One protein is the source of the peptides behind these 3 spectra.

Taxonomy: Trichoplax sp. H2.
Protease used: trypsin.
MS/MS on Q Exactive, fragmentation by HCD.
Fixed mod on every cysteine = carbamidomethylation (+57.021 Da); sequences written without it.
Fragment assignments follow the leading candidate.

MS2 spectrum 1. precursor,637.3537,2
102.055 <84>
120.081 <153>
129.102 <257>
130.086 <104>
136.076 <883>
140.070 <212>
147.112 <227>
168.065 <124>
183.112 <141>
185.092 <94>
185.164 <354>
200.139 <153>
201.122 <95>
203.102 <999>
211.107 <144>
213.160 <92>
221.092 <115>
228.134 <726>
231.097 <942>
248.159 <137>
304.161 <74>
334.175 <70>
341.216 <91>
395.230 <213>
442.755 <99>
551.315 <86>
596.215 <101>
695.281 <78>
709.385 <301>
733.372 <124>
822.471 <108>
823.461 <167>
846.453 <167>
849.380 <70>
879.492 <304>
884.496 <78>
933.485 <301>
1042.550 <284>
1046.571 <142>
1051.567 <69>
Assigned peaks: 147.112 y1 +K, 733.372 y6, 846.453 y7 +I, 933.485 y8 +S, 1046.571 y9 +L, 228.134 b2 +IN, 341.216 b3 +L, 129.102 y1-18, 130.086 y1-17, 211.107 b2-17, 200.139 a2, 102.055 imm. E
Best hit: INLSIQEDTLK 99%
Probably co-isolated: TEYGLASGVFTK, charge 2, m/z 636.83; its peaks: 231.097 b2, 248.159 y2, 395.230 y3, 551.315 y5, 709.385 y7, 822.471 y8, 879.492 y9, 1042.550 y10

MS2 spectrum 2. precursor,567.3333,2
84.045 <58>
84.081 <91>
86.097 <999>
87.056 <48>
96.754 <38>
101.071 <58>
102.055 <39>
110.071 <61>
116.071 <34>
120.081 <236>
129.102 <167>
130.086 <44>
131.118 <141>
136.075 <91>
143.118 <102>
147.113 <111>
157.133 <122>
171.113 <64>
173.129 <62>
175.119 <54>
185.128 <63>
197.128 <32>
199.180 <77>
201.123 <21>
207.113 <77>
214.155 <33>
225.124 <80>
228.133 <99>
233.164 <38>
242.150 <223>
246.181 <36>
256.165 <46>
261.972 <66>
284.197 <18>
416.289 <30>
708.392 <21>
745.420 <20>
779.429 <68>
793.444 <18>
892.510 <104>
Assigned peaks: 147.113 y1 +K, 246.181 y2 +V, 416.289 y4 +GL, 708.392 y6 +YE, 779.429 y7 +A, 892.510 y8 +I, 242.150 b2 +IQ, 129.102 y1-18, 130.086 y1-17, 225.124 b2-17, 214.155 a2, 143.118 internal-GL-28, 157.133 internal-IA-28, 171.113 internal-GL, 185.128 internal-IA, 84.045 imm. E-18, 84.081 imm. K-17, 86.097 imm. L/I, 101.071 imm. Q, 102.055 imm. E, 136.075 imm. Y
Best hit: IQIAYEGLVK 99%

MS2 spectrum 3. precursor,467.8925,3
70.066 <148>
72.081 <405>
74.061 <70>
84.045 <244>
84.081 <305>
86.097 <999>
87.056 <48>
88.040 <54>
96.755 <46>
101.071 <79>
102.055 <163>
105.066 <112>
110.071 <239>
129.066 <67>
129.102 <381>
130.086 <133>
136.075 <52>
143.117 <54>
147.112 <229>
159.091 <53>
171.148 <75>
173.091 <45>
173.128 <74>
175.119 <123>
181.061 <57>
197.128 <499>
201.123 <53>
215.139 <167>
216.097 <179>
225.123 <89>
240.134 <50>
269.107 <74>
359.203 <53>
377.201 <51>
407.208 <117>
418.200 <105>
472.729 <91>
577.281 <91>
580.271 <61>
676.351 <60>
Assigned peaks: 147.112 y1 +K, 74.061 y1^2+, 377.201 y3 +TE, 577.281 y5 +AE, 676.351 y6 +V, 407.208 y7^2+ +H, 472.729 y8^2+ +M, 580.271 y10^2+ +SQ, 129.102 y1-18, 130.086 y1-17, 225.123 b2-18, 102.055 a1, 215.139 a2, 173.128 internal-LS-28, 201.123 internal-LS, 216.097 internal-SQ, 269.107 internal-MH, 72.081 imm. V, 84.045 imm. E-18, 84.081 imm. K-17, 86.097 imm. L/I, 101.071 imm. Q, 110.071 imm. H
Best hit: ELSQMHVAETEK 99%

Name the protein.
phosphoglycerate mutase (2,3-diphosphoglycerate-independent) (TRIADDRAFT_32533, B3SB43, Trichoplax adhaerens).

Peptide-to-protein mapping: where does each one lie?
INLSIQEDTLK (85-95), IQIAYEGLVK (201-210), ELSQMHVAETEK (326-337).

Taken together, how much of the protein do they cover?
A total of 33 of 513 residues (6%).